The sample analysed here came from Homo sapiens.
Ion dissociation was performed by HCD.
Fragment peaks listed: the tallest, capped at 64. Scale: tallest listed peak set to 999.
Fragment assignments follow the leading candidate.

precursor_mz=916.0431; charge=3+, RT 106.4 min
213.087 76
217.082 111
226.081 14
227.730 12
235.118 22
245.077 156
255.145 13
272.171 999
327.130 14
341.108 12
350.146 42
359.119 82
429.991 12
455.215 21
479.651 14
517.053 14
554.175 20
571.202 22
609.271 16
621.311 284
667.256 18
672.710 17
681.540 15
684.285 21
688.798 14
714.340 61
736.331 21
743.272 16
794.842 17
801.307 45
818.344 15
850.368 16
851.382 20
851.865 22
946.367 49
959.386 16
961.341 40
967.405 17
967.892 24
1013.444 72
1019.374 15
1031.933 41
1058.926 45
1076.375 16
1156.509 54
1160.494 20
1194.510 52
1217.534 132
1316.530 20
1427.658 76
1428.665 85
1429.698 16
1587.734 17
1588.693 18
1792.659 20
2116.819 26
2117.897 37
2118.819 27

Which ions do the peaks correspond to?
272.171  y(2)
621.311  y(5)
245.077  b(2)
1217.534  y(10)
217.082  a(2)
1428.665  y(12) isotope
359.119  b(3)
1427.658  y(12)
213.087  PD internal
1013.444  y(8)
714.340  y(12)^2+
1194.510  y(20)^2+
350.146  DPH internal
1031.933  y(17)^2+
235.118  PH internal
571.202  b(5)
851.865  y(14)^2+
455.215  PDIE internal
736.331  y(6)
684.285  b(6)
554.175  b(5)-17
667.256  b(6)-17
967.405  y(16)^2+
609.271  y(10)^2+
850.368  y(7)
327.130  NPD internal
255.145  y(2)-17
341.108  b(3)-18

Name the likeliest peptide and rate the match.
DENPDIEC(+57.02)ADC(+57.02)PIGFYNDPHDPR
Assignment confidence: 0.99

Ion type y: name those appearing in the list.
y2, y5, y6, y7, y8, y10, y12, y14, y16, y17 and y20.

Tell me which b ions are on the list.
b2, b3, b5 and b6.